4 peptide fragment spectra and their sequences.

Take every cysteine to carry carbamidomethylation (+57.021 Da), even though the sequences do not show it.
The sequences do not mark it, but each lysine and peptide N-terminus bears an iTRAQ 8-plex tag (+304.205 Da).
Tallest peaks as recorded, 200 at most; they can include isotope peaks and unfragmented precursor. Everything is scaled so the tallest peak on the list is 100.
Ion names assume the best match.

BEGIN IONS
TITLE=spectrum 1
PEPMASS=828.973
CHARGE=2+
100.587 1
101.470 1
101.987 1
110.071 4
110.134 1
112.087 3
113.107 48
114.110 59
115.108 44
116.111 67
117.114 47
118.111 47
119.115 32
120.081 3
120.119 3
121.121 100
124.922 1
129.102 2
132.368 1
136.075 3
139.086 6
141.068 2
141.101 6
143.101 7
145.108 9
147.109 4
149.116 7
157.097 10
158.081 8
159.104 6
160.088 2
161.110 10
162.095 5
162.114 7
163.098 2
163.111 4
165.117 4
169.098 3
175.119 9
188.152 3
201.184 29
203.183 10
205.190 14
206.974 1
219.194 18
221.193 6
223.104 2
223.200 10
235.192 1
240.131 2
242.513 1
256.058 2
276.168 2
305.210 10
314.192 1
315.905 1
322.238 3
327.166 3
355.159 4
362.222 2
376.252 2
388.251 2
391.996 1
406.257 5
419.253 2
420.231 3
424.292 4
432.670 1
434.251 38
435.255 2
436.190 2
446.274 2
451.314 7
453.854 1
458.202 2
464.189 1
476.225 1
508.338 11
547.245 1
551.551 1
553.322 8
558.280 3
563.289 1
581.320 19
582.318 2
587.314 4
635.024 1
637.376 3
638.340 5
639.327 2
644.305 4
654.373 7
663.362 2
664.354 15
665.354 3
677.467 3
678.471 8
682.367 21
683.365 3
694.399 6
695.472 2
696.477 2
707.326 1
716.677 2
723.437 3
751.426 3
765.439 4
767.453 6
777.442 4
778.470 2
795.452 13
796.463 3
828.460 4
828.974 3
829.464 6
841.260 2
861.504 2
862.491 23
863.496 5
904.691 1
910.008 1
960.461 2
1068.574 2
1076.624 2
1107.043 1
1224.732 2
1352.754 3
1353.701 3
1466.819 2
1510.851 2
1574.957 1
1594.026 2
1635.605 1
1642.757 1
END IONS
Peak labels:
* 113.107 = tag reporter
* 114.110 = tag reporter
* 115.108 = tag reporter
* 116.111 = tag reporter
* 117.114 = tag reporter
* 118.111 = tag reporter
* 119.115 = tag reporter
* 120.119 = tag reporter
* 121.121 = tag reporter
* 305.210 = intact tag
* 355.159 = int PAGE
* 406.257 = a1
* 434.251 = b1
* 435.255 = b1 M+1
* 451.314 = y1
* 508.338 = y2
* 553.322 = a2
* 581.320 = b2
* 582.318 = b2 M+1
* 637.376 = y3
* 654.373 = a3
* 664.354 = b3-H2O
* 665.354 = b3-H2O M+1
* 682.367 = b3
* 683.365 = b3 M+1
* 694.399 = y4
* 765.439 = y5
* 767.453 = a4
* 777.442 = b4-H2O
* 795.452 = b4
* 828.974 = prec^2+
* 862.491 = y6
* 863.496 = y6 M+1
* 1076.624 = y8
Likeliest peptide: EFTLPAGEGK (very high, 99%)
Monoisotopic mass: 1655.9344 Da
Cleavages seen: 9 of 9
Source protein: NAD-dependent epimerase/dehydratase domain-containing protein (PTTT1_LOCUS29762, A0A8J9TFB8)

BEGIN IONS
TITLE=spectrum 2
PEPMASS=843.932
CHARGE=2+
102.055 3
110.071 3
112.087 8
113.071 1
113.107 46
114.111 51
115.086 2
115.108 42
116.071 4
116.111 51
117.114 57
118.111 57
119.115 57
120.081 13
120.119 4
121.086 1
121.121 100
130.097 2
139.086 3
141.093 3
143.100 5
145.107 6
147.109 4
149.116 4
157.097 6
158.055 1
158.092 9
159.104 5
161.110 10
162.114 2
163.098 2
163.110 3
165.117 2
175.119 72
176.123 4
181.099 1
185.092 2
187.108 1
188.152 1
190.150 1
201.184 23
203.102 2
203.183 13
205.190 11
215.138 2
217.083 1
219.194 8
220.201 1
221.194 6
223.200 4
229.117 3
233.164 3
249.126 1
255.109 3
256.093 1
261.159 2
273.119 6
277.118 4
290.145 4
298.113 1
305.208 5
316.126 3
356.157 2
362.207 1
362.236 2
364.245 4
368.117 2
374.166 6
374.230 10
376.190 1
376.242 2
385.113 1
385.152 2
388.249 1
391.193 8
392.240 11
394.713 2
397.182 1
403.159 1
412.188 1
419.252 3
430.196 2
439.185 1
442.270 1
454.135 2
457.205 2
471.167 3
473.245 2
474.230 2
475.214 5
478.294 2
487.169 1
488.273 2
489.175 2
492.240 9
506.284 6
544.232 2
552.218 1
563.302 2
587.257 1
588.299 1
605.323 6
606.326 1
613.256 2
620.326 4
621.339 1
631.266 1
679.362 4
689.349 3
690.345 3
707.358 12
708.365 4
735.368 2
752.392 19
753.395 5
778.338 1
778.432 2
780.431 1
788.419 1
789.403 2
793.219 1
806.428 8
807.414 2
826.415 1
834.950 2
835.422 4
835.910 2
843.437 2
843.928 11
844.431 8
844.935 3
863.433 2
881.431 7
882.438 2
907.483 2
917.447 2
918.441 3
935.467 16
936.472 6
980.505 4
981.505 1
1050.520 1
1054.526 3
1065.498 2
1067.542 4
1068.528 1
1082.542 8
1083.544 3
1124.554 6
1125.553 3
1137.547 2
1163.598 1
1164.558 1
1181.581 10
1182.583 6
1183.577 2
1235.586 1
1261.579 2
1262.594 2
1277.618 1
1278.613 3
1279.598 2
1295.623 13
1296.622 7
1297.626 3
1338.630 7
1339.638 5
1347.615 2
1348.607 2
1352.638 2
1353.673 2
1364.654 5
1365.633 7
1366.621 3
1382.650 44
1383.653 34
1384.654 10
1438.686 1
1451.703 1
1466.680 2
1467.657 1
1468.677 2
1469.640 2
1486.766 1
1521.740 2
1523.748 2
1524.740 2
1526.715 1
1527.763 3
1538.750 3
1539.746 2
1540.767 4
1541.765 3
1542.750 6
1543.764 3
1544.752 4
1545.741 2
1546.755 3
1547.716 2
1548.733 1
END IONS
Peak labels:
* 102.055 = Imm-E
* 112.087 = Imm-R-NH3
* 113.107 = tag reporter
* 114.111 = tag reporter
* 115.108 = tag reporter
* 116.111 = tag reporter
* 117.114 = tag reporter
* 118.111 = tag reporter
* 119.115 = tag reporter
* 120.119 = tag reporter
* 121.121 = tag reporter
* 158.092 = y1-NH3
* 175.119 = y1
* 176.123 = y1 M+1
* 185.092 = int TT-H2O
* 187.108 = int SV
* 203.102 = int TT
* 215.138 = int LT
* 217.083 = int TD
* 229.117 = int VE
* 233.164 = int FL-CO
* 261.159 = int FL
* 273.119 = y2-NH3
* 277.118 = int EF
* 290.145 = y2
* 316.126 = int NGGS
* 362.207 = int FLT
* 364.245 = a1
* 374.166 = y3-NH3
* 391.193 = y3
* 392.240 = b1
* 474.230 = y4-H2O
* 475.214 = y4-NH3
* 478.294 = a2
* 488.273 = b2-H2O
* 492.240 = y4
* 506.284 = b2
* 563.302 = b3
* 588.299 = y5-NH3
* 605.323 = y5
* 606.326 = y5 M+1
* 620.326 = b4
* 679.362 = a5
* 689.349 = b5-H2O
* 707.358 = b5
* 708.365 = b5 M+1
* 735.368 = y6-NH3
* 752.392 = y6
* 753.395 = y6 M+1
* 778.432 = a6
* 788.419 = b6-H2O
* 789.403 = b6-NH3
* 806.428 = b6
* 835.422 = prec-NH3^2+
* 843.928 = prec^2+
* 844.431 = prec^2+ M+1
* 844.935 = prec^2+ M+2
* 863.433 = y7-H2O
* 881.431 = y7
* 882.438 = y7 M+1
* 917.447 = b7-H2O
* 918.441 = b7-NH3
* 935.467 = b7
* 936.472 = b7 M+1
* 980.505 = y8
* 981.505 = y8 M+1
* 1050.520 = y9-NH3
* 1065.498 = b8-NH3
* 1067.542 = y9
* 1082.542 = b8
* 1083.544 = b8 M+1
* 1124.554 = y10
* 1125.553 = y10 M+1
* 1164.558 = y11-NH3
* 1181.581 = y11
* 1182.583 = y11 M+1
* 1183.577 = y11 M+2
* 1277.618 = y12-H2O
* 1278.613 = y12-NH3
* 1295.623 = y12
* 1296.622 = y12 M+1
* 1297.626 = y12 M+2
Likeliest peptide: SNGGSVEFLTTDR (very high, 99%)
Monoisotopic mass: 1685.8527 Da
Cleavages seen: 12 of 12
Source protein: Uncharacterized protein (PHATRDRAFT_44908, B7FW30)

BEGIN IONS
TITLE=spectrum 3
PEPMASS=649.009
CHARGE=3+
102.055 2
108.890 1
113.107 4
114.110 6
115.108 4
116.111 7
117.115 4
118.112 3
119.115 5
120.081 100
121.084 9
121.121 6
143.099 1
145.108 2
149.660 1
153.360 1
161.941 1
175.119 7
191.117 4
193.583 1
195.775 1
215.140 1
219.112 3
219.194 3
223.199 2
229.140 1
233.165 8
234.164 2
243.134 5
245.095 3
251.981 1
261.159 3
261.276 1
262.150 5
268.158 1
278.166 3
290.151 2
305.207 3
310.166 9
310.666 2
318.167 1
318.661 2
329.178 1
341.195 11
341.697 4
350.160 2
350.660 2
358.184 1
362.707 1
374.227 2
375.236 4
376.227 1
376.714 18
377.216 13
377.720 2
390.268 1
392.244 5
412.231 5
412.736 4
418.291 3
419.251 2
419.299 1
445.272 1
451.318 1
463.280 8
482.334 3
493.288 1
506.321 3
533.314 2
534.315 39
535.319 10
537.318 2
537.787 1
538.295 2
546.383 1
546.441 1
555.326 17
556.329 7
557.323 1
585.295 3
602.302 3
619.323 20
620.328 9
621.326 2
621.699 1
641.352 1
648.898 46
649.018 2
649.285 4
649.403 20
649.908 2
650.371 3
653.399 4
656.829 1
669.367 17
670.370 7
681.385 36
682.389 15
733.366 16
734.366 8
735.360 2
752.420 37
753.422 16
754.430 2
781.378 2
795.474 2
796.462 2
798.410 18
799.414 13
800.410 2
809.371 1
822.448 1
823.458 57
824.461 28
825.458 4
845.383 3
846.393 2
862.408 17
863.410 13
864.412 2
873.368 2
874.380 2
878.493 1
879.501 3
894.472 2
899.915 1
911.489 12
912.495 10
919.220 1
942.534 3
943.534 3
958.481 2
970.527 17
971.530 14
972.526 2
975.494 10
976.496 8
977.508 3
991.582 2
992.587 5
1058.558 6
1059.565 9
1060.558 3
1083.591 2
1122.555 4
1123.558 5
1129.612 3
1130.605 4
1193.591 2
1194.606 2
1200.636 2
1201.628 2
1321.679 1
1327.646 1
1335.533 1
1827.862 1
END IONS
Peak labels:
* 102.055 = Imm-E
* 113.107 = tag reporter
* 114.110 = tag reporter
* 115.108 = tag reporter
* 116.111 = tag reporter
* 117.115 = tag reporter
* 118.112 = tag reporter
* 119.115 = tag reporter
* 121.121 = tag reporter
* 175.119 = y1
* 191.117 = int AF-CO
* 215.140 = int LE-CO
* 219.112 = int AF
* 233.165 = int FL-CO
* 243.134 = int LE
* 245.095 = int PM[Oxidation]
* 261.159 = int FL
* 262.150 = y2
* 278.166 = y5-CH4SO^2+
* 290.151 = int AAF
* 310.166 = y5^2+
* 310.666 = y5^2+ M+1
* 358.184 = y6-H2O^2+
* 375.236 = y3
* 392.244 = b1
* 445.272 = b2-H2O
* 463.280 = b2
* 506.321 = a3
* 534.315 = b3
* 535.319 = b3 M+1
* 555.326 = y5-CH4SO
* 556.329 = y5-CH4SO M+1
* 602.302 = y5-NH3
* 619.323 = y5
* 620.328 = y5 M+1
* 621.326 = y5 M+2
* 669.367 = y6-CH4SO
* 670.370 = y6-CH4SO M+1
* 681.385 = b4
* 682.389 = b4 M+1
* 733.366 = y6
* 734.366 = y6 M+1
* 752.420 = b5
* 753.422 = b5 M+1
* 754.430 = b5 M+2
* 798.410 = y7-CH4SO
* 799.414 = y7-CH4SO M+1
* 800.410 = y7-CH4SO M+2
* 823.458 = b6
* 824.461 = b6 M+1
* 825.458 = b6 M+2
* 845.383 = y7-NH3
* 846.393 = y7-NH3 M+1
* 862.408 = y7
* 863.410 = y7 M+1
* 864.412 = y7 M+2
* 911.489 = y8-CH4SO
* 912.495 = y8-CH4SO M+1
* 942.534 = a7
* 943.534 = a7 M+1
* 970.527 = b7
* 971.530 = b7 M+1
* 972.526 = b7 M+2
* 975.494 = y8
* 976.496 = y8 M+1
* 977.508 = y8 M+2
* 1058.558 = y9-CH4SO
* 1122.555 = y9
* 1123.558 = y9 M+1
* 1193.591 = y10
* 1200.636 = y11-CH4SO
Likeliest peptide: SAAFAAFLENPM[Oxidation]ISR (very high, 99%)
Monoisotopic mass: 1944.0082 Da
Cleavages seen: 13 of 14
Source protein: ATP synthase subunit O, mitochondrial (PTTT1_LOCUS46706, A0A8J9SHL9)

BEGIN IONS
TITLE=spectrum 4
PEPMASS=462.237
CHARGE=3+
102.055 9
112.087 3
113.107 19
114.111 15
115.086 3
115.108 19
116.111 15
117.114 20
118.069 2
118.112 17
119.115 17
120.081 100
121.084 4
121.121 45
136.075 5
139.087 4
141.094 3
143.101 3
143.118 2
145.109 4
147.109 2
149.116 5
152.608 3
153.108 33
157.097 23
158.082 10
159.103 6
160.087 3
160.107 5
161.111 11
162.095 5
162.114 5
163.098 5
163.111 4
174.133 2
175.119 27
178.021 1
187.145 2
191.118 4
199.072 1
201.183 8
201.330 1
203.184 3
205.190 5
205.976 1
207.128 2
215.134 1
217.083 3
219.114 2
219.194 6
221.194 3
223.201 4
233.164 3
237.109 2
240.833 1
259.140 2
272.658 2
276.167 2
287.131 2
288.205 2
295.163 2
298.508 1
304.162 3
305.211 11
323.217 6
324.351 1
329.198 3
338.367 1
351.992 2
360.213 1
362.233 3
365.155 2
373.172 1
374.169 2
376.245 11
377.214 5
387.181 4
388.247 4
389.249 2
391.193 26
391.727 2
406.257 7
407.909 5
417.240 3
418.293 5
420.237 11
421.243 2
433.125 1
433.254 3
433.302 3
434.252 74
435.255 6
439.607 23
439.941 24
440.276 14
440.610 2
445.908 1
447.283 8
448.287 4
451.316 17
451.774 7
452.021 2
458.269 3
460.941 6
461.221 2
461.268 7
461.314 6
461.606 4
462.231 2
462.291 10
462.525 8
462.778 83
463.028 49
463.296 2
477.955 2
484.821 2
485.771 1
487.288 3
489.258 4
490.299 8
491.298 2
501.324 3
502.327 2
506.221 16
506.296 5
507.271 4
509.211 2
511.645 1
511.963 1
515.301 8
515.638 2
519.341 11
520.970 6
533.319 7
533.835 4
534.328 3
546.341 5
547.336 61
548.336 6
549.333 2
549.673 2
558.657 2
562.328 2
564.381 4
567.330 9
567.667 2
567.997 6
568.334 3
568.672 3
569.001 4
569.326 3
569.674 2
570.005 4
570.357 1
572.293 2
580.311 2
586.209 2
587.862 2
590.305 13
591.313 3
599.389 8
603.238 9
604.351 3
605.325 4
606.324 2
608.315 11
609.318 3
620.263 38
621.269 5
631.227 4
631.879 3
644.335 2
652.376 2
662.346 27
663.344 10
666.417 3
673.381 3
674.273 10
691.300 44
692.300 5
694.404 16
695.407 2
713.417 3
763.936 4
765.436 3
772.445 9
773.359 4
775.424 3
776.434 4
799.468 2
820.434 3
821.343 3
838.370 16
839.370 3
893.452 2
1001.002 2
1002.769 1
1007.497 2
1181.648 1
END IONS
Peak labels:
* 102.055 = Imm-E
* 112.087 = Imm-R-NH3
* 113.107 = tag reporter
* 114.111 = tag reporter
* 115.108 = tag reporter
* 116.111 = tag reporter
* 117.114 = tag reporter
* 118.112 = tag reporter
* 119.115 = tag reporter
* 121.121 = tag reporter
* 175.119 = y1
* 191.118 = int FA-CO
* 199.072 = int SE-H2O
* 217.083 = int SE
* 219.114 = int FA
* 287.131 = y2-NH3
* 304.162 = y2
* 305.211 = intact tag
* 374.169 = y3-NH3
* 391.193 = y3
* 406.257 = a1
* 434.252 = b1
* 435.255 = b1 M+1
* 506.221 = y4
* 519.341 = a2
* 547.336 = b2
* 548.336 = b2 M+1
* 603.238 = y5-NH3
* 620.263 = y5
* 621.269 = y5 M+1
* 666.417 = a3
* 674.273 = y6-NH3
* 691.300 = y6
* 692.300 = y6 M+1
* 694.404 = b3
* 695.407 = b3 M+1
* 765.436 = b4
* 821.343 = y7-NH3
* 838.370 = y7
* 839.370 = y7 M+1
Likeliest peptide: ELFANDSER (very high, 99%)
Monoisotopic mass: 1383.6937 Da
Cleavages seen: 8 of 8

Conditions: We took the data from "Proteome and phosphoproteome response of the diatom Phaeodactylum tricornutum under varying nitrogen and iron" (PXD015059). Sample from Phaeodactylum tricornutum. Protease used: trypsin. Measurements were performed with LTQ Orbitrap Velos as the instrument.